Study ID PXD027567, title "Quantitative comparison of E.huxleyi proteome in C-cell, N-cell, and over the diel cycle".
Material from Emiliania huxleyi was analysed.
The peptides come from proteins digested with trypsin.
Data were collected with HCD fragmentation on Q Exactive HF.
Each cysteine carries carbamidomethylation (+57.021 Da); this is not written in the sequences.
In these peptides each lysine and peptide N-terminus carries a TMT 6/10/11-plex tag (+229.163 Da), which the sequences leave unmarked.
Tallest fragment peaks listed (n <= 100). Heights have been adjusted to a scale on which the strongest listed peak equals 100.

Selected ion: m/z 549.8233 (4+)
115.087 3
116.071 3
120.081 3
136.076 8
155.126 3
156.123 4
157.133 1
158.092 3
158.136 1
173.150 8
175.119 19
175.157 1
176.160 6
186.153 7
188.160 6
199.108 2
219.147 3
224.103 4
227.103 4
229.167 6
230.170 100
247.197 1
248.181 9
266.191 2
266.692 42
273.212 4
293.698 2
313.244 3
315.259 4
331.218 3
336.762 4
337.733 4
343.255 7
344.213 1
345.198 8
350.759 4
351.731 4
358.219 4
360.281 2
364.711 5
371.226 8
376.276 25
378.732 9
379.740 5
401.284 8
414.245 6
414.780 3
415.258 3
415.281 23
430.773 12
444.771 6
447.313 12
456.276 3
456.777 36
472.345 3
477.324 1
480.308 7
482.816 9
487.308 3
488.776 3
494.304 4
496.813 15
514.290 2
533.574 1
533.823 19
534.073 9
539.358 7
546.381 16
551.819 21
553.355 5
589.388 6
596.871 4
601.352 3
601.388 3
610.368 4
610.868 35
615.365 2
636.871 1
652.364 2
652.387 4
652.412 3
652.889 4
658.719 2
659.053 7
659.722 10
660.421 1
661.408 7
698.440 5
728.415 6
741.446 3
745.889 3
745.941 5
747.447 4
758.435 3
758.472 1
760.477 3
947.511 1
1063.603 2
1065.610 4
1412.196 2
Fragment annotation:
y1	175.12
y2++	266.69
y4	758.47
y4++	379.74
y5++	415.26
y6++	488.78
b1	343.26
b2++	350.76
b3++	415.28
b4++	496.81
b5++	553.36
b6++	610.87
y1-NH3	158.09
y4-NH3	741.45
y4-NH3++	371.23
y6-CH4SO++	456.78
a1	315.26
precursor-CH4SO++++	533.82
imm Y	136.08
tag ion	230.17
precursor-CH4SO++++ iso1	534.07
Rank 1: LKEYIDM(ox)APEKR [confident, 99%]
Molecular formula: C90[13C]12H169N20[15N]3O27S | Intensity explained: 48% | Neutral mass: 2195.264 Da | Residues the ladder does not order: P9-E10